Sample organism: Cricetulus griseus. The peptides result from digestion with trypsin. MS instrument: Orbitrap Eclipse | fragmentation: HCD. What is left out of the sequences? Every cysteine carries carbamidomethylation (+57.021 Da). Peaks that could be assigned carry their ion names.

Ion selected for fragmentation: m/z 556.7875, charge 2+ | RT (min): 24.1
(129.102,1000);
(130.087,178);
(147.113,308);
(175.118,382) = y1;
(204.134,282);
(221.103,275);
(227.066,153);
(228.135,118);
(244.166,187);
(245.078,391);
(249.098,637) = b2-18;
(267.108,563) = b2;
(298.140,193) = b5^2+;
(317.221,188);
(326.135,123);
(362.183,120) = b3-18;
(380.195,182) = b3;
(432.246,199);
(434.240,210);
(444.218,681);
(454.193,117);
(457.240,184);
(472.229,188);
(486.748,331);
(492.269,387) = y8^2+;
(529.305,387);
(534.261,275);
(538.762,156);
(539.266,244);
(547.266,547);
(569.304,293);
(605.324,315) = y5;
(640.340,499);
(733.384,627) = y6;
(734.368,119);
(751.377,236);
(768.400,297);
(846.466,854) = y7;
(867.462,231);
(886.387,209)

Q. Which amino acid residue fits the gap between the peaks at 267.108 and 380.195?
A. The gap amounts to 113.087; the matching residue is leucine or isoleucine (L/I) at residue mass 113.084.

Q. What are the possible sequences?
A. EHLQSETIR
Confidence: 0.99
Other possibilities: none

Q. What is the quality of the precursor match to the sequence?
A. The calculated m/z comes out at 556.7884, for an error of -1.6 ppm.

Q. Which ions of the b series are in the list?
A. b2, b3 and b5.

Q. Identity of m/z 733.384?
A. mz=733.384; ion=y6; description=the last 6 residues (QSETIR), charge 1+

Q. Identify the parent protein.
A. Lysine rich nucleolar protein 1 (A0A8C2MVE3), residues 140 to 148 (shared; other genes: 4).